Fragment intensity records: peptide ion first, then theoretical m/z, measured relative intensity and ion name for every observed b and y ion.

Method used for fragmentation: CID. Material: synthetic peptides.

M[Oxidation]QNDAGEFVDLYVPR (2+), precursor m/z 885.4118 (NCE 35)
272.172/356 (y2)
276.101/30 (b2)
371.240/552 (y3)
390.144/29 (b3)
431.245/2 (y7 2+)
505.171/126 (b4)
534.303/457 (y4)
569.301/6 (y9 2+)
576.208/146 (b5)
633.230/42 (b6)
633.330/42 (y11 2+)
647.388/381 (y5)
747.865/15 (y13 2+)
762.272/999 (b7)
762.414/999 (y6)
811.894/10 (y14 2+)
861.483/363 (y7)
909.341/65 (b8)
1008.409/887 (b9)
1008.551/887 (y8)
1123.436/255 (b10)
1137.594/152 (y9)
1194.615/738 (y10)
1236.520/220 (b11)
1265.652/295 (y11)
1380.679/151 (y12)
1399.583/579 (b12)
1494.722/186 (y13)
1498.652/900 (b13)
1622.781/5 (y14)

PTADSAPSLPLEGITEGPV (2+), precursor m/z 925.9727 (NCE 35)
270.145/4 (b3)
272.160/12 (y3)
385.172/47 (b4)
401.203/17 (y4)
472.204/11 (b5)
502.251/36 (y5)
543.241/163 (b6)
615.335/13 (y6)
640.294/24 (b7)
672.356/48 (y7)
727.326/34 (b8)
801.399/48 (y8)
840.410/732 (b9)
914.483/26 (y9)
937.463/6 (b10)
1011.536/999 (y10)
1050.547/44 (b11)
1124.620/59 (y11)
1179.589/60 (b12)
1211.652/15 (y12)
1236.611/48 (b13)
1308.705/381 (y13)
1349.695/67 (b14)
1379.742/21 (y14)
1450.742/21 (b15)
1466.774/6 (y15)
1579.785/68 (b16)
1581.801/11 (y16)
1636.807/36 (b17)

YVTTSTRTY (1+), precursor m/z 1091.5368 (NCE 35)
364.187/21 (b3)
439.230/28 (y3)
465.234/8 (b4)
540.278/73 (y4)
552.266/22 (b5)
627.310/74 (y5)
653.314/17 (b6)
728.357/99 (y6)
809.415/604 (b7)
829.405/58 (y7)
910.463/273 (b8)
928.473/999 (y8)

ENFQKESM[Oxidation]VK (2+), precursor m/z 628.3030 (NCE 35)
244.093/128 (b2)
246.181/120 (y2)
305.149/2 (y5 2+)
324.161/1 (b5 2+)
369.197/37 (y6 2+)
391.161/113 (b3)
393.217/119 (y3)
432.198/6 (b7 2+)
433.226/45 (y7 2+)
480.249/763 (y4)
505.716/28 (b8 2+)
506.760/911 (y8 2+)
519.220/79 (b4)
555.250/156 (b9 2+)
609.291/999 (y5)
647.315/43 (b5)
737.386/964 (y6)
776.357/264 (b6)
863.389/51 (b7)
865.445/428 (y7)
1010.425/132 (b8)
1012.513/271 (y8)
1109.493/203 (b9)
1126.556/13 (y9)

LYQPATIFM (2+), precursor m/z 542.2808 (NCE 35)
277.155/53 (b2)
297.127/282 (y2)
405.213/443 (b3)
410.211/859 (y3)
511.258/720 (y4)
573.303/242 (b5)
582.296/18 (y5)
674.351/999 (b6)
679.348/667 (y6)
787.435/413 (b7)
807.407/32 (y7)
934.503/320 (b8)
970.470/16 (y8)